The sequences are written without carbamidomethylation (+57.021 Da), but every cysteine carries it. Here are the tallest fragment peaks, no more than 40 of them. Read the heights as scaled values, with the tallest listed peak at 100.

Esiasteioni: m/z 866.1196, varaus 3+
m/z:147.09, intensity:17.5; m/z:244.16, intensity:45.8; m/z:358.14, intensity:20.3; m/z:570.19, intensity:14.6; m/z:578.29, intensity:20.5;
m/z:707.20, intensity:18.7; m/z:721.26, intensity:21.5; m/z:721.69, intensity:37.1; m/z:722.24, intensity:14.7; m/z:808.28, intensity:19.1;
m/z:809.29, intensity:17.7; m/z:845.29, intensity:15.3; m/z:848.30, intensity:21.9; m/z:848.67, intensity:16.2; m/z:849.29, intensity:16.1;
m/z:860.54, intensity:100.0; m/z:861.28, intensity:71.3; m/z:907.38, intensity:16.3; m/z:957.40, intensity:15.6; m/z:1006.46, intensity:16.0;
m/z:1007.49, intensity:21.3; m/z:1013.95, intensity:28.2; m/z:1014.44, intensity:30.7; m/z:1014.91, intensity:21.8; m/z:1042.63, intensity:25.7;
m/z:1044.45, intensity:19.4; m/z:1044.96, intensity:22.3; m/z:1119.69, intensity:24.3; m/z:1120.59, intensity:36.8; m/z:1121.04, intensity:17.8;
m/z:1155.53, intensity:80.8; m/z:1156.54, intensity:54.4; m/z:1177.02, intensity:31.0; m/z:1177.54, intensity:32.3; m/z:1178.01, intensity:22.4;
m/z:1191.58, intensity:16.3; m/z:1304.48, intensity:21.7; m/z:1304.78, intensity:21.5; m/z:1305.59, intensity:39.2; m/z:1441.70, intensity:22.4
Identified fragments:
y(1): 147.09
y(2): 244.16
y(3): 358.14
y(5): 570.19
y(10): 1155.53
y(10)²⁺: 578.29
y(15)²⁺: 845.29
b(6): 808.28
b(7): 907.38
b(8): 1006.46
b(9): 1119.69
b(11): 1304.78
b(12): 1441.70
b(12)²⁺: 721.69
b(16)²⁺: 957.40
b(17)²⁺: 1014.44
b(20)²⁺: 1177.54
y(10) 13C: 1156.54
Peptide candidates:
1. RFFIEDVVLANHPNLFNPDNPK (confidence 0.99)
PTMs: none
Formula: C120H178N32O33
Precursor error: +5.2 ppm
Share of listed intensity explained: 45%
Bond coverage: 11 of 21
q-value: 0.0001
Protein: Double-strand break repair protein MRE11 (Mre11, Q61216)
Position in protein: 306-327
Measured neutral mass: 2595.337 Da

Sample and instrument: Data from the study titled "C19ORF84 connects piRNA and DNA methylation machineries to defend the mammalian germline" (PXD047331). Sample species: Mus musculus. The peptides come from proteins digested with trypsin. Note that the data were acquired on Orbitrap Fusion Lumos with HCD fragmentation. Fragment m/z values are accurate only to about 0.5.